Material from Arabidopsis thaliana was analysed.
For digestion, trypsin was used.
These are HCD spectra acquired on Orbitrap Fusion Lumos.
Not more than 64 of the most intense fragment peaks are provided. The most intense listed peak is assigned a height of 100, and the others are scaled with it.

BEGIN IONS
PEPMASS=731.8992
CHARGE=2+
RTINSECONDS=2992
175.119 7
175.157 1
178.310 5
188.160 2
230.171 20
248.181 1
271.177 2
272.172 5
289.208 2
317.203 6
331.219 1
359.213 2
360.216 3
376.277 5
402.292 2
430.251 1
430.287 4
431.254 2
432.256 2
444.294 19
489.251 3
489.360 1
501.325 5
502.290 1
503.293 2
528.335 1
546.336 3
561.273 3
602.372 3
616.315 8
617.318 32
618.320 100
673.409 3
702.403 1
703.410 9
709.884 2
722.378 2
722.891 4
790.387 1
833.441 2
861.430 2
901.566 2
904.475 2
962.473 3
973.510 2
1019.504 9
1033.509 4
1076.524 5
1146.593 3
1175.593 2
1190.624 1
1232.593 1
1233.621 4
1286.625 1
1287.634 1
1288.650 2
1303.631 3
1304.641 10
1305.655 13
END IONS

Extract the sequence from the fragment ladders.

The 2+ precursor at m/z 731.8992 corresponds to a neutral mass of 1461.784 Da.

y series, C-terminal residue first, counted from water plus a proton (19.018):
y1 175.119: +156.101 = R
y(n) 444.294: +269.175 = a mass that would fit L/I + R
y(n) 790.387: +346.093 = a mass that would fit C(+57.02) + W
y(n) 861.430: +71.043 = A
y(n) 962.473: +101.043 = T
y(n) 1033.509: +71.036 = A
y(n) 1146.593: +113.084 = L/I
MH+ minus the last y ion: 316.20 = S with the terminal +229.16

b ions read from the N-terminal end; the starting point is a proton (1.007):
b1 317.203: +316.196 = S with the terminal +229.16
b2 430.287: +113.084 = L/I
b3 501.325: +71.038 = A
b4 602.372: +101.047 = T
b5 673.409: +71.037 = A
b6 833.441: +160.032 = C(+57.02)
b7 904.475: +71.034 = A
b8 1019.504: +115.029 = D
b9 1076.524: +57.020 = G
b10 1175.593: +99.069 = V
Beyond the last b ion, up to the whole peptide (MH+, less water): 269.19 = a mass that would fit L/I + R

Between the cleavages of b 1175.593 and y 175.119, by the precursor mass: 113.09 = L/I

Assigned peptide (tmt)-SLATAC(cam)ADGVIR, theoretical mass 1461.781 Da. Caveat: nothing in these steps tells L from I.

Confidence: 0.99
Annotated peaks:
230.171	intact tag
444.294	y4
1019.504	b8
175.119	y1
317.203	b1
1076.524	b9
501.325	b3
722.891	p-H2O^2
430.287	b2
1033.509	y10
602.372	b4
962.473	y9
673.409	b5
1146.593	y11
1175.593	b10
289.208	a1
833.441	b6
271.177	y2-NH3
861.430	y8
402.292	a2
904.475	b7
790.387	y7